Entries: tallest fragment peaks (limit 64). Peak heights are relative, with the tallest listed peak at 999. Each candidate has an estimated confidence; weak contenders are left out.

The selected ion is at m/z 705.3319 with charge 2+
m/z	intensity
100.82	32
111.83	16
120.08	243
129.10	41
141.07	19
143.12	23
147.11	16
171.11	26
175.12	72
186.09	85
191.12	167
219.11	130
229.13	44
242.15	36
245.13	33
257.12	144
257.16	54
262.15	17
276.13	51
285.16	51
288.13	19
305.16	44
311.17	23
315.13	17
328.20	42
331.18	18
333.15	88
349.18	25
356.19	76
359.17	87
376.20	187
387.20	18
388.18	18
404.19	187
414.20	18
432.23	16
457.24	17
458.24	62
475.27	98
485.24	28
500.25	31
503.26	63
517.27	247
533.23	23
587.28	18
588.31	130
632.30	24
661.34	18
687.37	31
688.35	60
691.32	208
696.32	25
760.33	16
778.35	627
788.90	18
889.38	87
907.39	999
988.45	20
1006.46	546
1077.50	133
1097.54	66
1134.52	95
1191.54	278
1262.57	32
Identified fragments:
175.12  y1 +R
262.15  y2 +S
349.18  y3 +S
517.27  y5 +PA
588.31  y6 +A
691.32  y7 +C
778.35  y8 +S
907.39  y9 +E
1006.46  y10 +V
1077.50  y11 +A
1134.52  y12 +G
1191.54  y13 +G
1262.57  y14 +A
219.11  b2 +FA
276.13  b3 +G
333.15  b4 +G
404.19  b5 +A
503.26  b6 +V
632.30  b7 +E
331.18  y3-H2O
500.25  y5-NH3
889.38  y9-H2O
988.45  y10-H2O
191.12  a2
305.16  a4
376.20  a5
475.27  a6
696.32  precursor-H2O++
143.12  AV-CO internal
171.11  AV internal
186.09  AGG internal
257.12  AGGA internal
285.16  GGAV internal
120.08  imm. F
First choice: FAGGAVESCAPASSR
Confidence: 99%
Alternatives: -
PTMs: none
Calculated mass: 1408.6405 Da
Backbone bonds with an ion: 13 of 14
From protein: Pre-heme d1 synthase (Amuc_0791, B2UQ90)
Location: 29-43
Species: Akkermansia muciniphila

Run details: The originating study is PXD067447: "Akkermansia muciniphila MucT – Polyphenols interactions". Species of origin: Akkermansia muciniphila ATCC BAA-835. Experimental condition: strain: MucT (ATCC BAA-835); material: cells; medium: basal medium; treatment: vehicle control; time: 21 h. Proteolytic enzyme: trypsin. Instrument = Orbitrap Exploris 480; fragmentation = HCD.